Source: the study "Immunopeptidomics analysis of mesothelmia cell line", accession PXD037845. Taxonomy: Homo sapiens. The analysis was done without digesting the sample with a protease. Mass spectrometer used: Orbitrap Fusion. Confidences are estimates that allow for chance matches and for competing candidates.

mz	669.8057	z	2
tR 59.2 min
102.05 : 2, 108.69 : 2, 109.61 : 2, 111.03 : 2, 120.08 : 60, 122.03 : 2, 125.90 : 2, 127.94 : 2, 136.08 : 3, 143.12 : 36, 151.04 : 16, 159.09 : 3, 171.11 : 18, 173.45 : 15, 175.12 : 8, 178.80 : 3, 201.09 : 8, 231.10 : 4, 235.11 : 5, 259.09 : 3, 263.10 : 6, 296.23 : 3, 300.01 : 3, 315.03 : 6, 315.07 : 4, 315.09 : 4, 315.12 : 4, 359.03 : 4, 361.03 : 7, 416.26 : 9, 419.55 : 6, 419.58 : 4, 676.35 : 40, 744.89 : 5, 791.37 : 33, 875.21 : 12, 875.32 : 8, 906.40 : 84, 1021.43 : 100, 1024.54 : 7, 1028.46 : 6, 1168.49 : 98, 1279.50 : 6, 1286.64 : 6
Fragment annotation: 1021.43 = y8, 1168.49 = y9, 906.40 = y7, 120.08 = immonium F, 676.35 = y5, 143.12 = a2, 791.37 = y6, 171.11 = b2, 416.26 = y3, 175.12 = y1, 263.10 = FD internal, 235.11 = FD-CO internal, 102.05 = immonium E
Peptide: AVFDDDMEQLR
How sure: confident
PTMs: none
Elemental formula: C56H87N15O21S
Theoretical neutral mass: 1337.5922 Da
Mass error: +3.5 ppm
Intensity explained: 75%
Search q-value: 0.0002
Protein match: CLIP-associating protein 1 (CLASP1, Q7Z460)
Residues: 1284-1294
Protein's organism: Homo sapiens
Precursor neutral mass: 1337.597 Da
Residues the ladder does not order: A1-V2, M7-E8, Q9-L10